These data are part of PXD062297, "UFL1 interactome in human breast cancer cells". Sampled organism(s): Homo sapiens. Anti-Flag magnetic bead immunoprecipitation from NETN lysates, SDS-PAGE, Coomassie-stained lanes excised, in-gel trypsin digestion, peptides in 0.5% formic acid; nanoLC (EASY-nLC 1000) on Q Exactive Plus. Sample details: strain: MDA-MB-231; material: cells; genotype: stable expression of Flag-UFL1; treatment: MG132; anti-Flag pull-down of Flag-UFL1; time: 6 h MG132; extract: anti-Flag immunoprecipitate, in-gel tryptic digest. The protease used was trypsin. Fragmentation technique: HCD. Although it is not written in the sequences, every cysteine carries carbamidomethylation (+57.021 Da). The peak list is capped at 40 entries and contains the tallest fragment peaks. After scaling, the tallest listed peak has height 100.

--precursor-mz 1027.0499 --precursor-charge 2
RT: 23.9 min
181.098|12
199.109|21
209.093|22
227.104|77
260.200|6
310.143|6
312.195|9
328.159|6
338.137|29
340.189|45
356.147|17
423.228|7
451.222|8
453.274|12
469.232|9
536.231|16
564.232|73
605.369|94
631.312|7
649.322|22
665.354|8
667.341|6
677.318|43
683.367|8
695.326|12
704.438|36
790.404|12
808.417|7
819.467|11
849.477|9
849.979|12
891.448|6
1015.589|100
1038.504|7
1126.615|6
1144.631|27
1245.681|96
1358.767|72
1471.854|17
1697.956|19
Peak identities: y(2) 260.200; y(5) 605.369; y(6) 704.438; y(7) 819.467; y(9) 1015.589; y(10) 1144.631; y(11) 1245.681; y(12) 1358.767; y(13) 1471.854; y(15) 1697.956; y(15)++ 849.477; b(2) 227.104; b(3) 356.147; b(6) 695.326; b(7) 808.417; b(9) 1038.504; y(10)-H2O 1126.615; b(2)-H2O 209.093; b(3)-H2O 338.137; b(5)-H2O 564.232; b(6)-H2O 677.318; b(7)-H2O 790.404; b(8)-H2O 891.448; a(2) 199.109; internal-PEI 340.189; internal-PEII 453.274; internal-EPEI 469.232; internal-PEIITE 683.367; y(15)++ iso1 849.979
ID: EPEPEIITEPVDVPTFLK, 0.99
Modified residues: none
Precursor mass error: +9.0 ppm
Explained intensity: 89%
Cleavages seen: 11 of 17
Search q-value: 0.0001
Protein's organism: Homo sapiens
Measured neutral mass: 2052.085 Da
Residues whose order the peaks leave open: E1-P2, P4-E5, P10-V11, P14-F16, L17-K18